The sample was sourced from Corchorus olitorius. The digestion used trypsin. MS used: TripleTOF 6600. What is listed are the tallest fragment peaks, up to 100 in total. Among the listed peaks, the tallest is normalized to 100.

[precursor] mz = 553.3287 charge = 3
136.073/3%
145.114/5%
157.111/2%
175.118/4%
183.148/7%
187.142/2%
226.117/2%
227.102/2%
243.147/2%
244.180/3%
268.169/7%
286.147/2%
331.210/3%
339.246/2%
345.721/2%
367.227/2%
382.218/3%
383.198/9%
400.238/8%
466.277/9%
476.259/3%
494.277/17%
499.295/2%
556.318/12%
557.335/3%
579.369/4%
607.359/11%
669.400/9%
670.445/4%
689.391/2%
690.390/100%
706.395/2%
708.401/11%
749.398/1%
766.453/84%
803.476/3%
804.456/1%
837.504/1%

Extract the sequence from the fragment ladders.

The precursor has m/z 553.3287 and charge 3+, which gives a neutral mass of 1656.964 Da.

The y series goes from the C-terminus, and its starting value is water plus a proton (19.018):
y1 175.118: +156.100 = R
y3 400.238: +225.120 = a gap that may be P + Q (this step gives no order)
y4 499.295: +99.057 = V
y5 556.318: +57.023 = G
y6 669.400: +113.082 = L/I
y7 766.453: +97.053 = P
y8 837.504: +71.051 = A
Delta mass, final y ion to intact peptide (MH+): 820.47 = a gap that this step does not resolve

b series, read from the N-terminus, beginning at a proton (1.007):
b1 244.180: +243.173 = V with the terminal +144.10
b2 331.210: +87.030 = S
b3 494.277: +163.067 = Y
b4 607.359: +113.082 = L/I
b5 708.401: +101.042 = T

Joining the ladders at b 708.401 and y 837.504: 113.07 = L/I

That gives [iTRAQ4plex]-VSYLTLAPLGV<gap 225.120>R; these steps do not settle the rest. Mass does not tell L from I, so L stands for either.

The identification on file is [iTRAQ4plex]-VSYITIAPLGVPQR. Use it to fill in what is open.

Gap 225.120 -> PQ (225.111)
Whole peptide: calculated 1656.968 Da, measured 1656.964.

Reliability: 99%
Explained peaks:
175.118 → y1
400.238 → y3
499.295 → y4
556.318 → y5
669.400 → y6
766.453 → y7
837.504 → y8
244.180 → b1
331.210 → b2
494.277 → b3
607.359 → b4
708.401 → b5
157.111 → y1-18
286.147 → y2-17
382.218 → y3-18
383.198 → y3-17
476.259 → b3-18
690.390 → b5-18
803.476 → b6-18
466.277 → a3
579.369 → a4
226.117 → int. PQ
268.169 → int. PLG
136.073 → imm(Y)